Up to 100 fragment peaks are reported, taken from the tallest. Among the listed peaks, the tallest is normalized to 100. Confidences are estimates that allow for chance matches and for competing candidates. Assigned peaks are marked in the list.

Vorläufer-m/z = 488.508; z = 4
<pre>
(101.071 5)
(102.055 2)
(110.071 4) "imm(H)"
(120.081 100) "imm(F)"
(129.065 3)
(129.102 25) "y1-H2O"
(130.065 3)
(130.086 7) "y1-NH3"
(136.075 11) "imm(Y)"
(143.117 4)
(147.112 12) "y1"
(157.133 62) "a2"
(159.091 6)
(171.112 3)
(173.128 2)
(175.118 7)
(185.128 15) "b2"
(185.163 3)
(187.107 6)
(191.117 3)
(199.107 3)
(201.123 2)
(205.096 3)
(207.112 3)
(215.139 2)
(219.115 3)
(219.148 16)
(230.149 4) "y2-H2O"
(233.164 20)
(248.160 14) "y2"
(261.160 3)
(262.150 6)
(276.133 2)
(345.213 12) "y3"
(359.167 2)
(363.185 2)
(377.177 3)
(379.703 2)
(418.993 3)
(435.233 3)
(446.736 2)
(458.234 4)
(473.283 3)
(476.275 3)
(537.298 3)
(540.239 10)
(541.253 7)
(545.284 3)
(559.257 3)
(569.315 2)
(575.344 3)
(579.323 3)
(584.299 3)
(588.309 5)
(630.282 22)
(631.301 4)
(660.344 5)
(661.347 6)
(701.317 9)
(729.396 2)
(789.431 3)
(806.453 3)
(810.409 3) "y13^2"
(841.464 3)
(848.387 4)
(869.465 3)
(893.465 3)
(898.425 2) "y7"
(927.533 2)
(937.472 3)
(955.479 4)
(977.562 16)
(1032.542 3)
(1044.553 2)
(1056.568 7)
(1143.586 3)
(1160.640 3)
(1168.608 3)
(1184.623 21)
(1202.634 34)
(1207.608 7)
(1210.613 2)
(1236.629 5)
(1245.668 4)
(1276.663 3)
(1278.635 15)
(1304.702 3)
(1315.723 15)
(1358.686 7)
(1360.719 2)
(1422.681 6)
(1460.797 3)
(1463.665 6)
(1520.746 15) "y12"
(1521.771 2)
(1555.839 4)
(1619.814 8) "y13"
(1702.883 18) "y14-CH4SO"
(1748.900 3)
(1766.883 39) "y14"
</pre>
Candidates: {"AIFVTDRHLYKM[Oxidation]DPTK": "high"}
Matched intensity: 45% | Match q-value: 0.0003 | Protein match: Unconventional myosin-Id (MYO1D, O94832) | Residues: 876-891 | Species: Homo sapiens | Precursor neutral mass: 1950.003 Da

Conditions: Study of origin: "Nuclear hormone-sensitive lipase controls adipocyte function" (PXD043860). The sample analysed here came from Homo sapiens. Protein cleavage by trypsin. Analysis was carried out on Q Exactive. These are deconvoluted peaks, so an ion of higher charge, the precursor included, can appear at its 1+ m/z.